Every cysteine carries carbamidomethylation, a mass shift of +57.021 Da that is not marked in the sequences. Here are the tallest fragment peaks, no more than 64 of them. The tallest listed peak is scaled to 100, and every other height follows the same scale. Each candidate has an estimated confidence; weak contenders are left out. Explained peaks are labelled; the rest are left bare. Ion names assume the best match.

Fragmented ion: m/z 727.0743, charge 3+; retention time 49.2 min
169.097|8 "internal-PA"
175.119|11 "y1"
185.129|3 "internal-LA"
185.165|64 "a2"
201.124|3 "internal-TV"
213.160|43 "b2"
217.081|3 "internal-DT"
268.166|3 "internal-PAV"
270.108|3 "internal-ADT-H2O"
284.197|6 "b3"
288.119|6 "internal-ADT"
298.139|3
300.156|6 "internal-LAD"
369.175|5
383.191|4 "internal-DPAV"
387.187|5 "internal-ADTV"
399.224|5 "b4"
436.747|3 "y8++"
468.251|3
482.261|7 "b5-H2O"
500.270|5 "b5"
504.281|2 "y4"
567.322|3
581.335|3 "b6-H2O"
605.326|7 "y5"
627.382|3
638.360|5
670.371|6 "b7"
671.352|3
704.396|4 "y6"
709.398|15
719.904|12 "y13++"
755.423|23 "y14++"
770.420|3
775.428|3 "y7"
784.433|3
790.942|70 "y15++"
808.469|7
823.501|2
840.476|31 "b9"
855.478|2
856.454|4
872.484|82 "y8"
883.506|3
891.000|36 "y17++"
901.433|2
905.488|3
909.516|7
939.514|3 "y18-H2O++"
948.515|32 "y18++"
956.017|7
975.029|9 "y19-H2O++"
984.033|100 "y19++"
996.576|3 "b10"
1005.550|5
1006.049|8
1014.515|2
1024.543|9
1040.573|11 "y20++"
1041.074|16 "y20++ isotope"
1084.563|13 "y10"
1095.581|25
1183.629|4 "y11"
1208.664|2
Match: VLADTVAAVRVPDPAVTVTER (confidence 99%)
Explained intensity: 83% | Measured neutral mass: 2178.201 Da | Stretches of unproven order: P12-D13, V18-E20

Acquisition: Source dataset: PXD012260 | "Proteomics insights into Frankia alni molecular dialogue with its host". Organism(s): Frankia alni ACN14a. Recorded for this sample: strain: ACN14a. Digestion of the proteins employed trypsin. The experiment used Q Exactive as its mass spectrometer.